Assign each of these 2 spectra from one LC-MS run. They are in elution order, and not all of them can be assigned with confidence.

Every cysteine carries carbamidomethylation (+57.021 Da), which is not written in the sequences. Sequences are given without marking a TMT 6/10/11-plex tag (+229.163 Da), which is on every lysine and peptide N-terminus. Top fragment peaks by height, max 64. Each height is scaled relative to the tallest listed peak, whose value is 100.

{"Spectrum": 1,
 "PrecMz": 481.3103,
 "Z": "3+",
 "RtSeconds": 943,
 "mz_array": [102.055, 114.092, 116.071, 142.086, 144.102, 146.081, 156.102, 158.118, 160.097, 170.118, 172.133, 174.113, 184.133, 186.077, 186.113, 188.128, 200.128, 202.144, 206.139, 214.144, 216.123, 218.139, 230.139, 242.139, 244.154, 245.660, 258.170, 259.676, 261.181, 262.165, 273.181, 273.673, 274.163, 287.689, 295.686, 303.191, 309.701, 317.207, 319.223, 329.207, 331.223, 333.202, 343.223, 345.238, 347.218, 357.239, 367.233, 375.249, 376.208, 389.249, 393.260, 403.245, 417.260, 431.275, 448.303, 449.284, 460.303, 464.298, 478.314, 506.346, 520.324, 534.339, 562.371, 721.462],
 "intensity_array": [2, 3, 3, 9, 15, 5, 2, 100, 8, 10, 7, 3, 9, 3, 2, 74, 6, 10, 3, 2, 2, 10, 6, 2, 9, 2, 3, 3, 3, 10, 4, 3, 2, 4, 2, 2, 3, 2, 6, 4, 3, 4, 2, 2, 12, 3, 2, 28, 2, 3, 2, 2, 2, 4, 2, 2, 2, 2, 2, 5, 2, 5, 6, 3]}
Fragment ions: no assignments
Best match: unassigned

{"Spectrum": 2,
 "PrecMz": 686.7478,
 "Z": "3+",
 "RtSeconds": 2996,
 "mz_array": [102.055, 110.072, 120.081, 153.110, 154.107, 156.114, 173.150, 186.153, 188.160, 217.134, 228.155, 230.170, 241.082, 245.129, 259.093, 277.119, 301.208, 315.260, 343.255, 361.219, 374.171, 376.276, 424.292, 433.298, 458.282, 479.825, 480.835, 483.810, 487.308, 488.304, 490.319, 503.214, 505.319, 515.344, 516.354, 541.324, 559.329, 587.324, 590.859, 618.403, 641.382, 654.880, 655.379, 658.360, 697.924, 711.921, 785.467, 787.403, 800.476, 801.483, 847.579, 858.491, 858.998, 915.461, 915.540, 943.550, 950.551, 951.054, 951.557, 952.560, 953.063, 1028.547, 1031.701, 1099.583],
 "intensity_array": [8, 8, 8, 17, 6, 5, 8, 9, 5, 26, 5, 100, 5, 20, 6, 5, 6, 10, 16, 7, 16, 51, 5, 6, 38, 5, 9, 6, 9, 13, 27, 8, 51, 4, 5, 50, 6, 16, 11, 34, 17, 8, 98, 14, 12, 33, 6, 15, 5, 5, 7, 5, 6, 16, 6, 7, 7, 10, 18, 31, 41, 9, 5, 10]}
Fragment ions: no assignments
Best match: unidentified

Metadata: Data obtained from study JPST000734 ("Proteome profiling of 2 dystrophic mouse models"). The analysed material came from Mus musculus. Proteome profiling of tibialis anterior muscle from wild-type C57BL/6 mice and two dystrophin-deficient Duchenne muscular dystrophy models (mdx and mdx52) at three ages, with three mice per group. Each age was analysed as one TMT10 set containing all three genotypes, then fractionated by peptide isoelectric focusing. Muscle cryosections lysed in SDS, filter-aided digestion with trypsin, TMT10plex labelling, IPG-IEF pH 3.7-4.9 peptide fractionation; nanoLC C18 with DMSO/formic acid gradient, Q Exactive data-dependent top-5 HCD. Experimental condition: strain: C57BL/6 background; material: tibialis anterior muscle; health: mixed: healthy and Duchenne muscular dystrophy models; time: 16 weeks of age; multiplexed genotypes: wild type, mdx, mdx52 (3 mice each); fraction: IEF fraction 66. Digestion: trypsin. MS2 spectra: HCD, acquired on Q Exactive.